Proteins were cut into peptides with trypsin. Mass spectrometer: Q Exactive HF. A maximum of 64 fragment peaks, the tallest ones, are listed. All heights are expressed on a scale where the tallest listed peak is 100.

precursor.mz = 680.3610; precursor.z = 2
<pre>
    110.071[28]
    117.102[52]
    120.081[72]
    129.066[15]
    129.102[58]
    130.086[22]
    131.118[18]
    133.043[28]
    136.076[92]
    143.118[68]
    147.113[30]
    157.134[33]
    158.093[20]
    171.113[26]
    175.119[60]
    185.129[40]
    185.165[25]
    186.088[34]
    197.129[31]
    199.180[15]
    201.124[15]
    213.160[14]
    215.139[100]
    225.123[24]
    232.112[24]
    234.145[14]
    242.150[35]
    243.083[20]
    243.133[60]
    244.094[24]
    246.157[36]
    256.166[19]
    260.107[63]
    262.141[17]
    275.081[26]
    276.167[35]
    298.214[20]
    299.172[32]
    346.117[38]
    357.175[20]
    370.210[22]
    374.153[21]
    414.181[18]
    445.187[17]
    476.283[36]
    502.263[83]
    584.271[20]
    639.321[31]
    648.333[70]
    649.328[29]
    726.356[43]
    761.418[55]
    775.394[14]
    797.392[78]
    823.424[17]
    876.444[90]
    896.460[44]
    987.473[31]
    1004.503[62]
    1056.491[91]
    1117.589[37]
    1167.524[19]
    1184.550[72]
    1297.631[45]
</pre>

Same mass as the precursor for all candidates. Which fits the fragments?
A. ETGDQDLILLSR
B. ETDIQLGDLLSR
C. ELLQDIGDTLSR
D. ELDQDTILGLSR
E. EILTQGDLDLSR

Answer: C
Matching b and y ions: 1 for A, 1 for B, 8 for C, 3 for D and 5 for E.

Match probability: 99%
Annotation: 175.12 [y(1)]; 476.28 [y(4)]; 648.33 [y(6)]; 761.42 [y(7)]; 876.44 [y(8)]; 1004.50 [y(9)]; 1117.59 [y(10)]; 243.13 [b(2)]; 158.09 [y(1)-NH3]; 987.47 [y(9)-NH3]; 225.12 [b(2)-H2O]; 215.14 [a(2)]; 357.18 [internal LQD]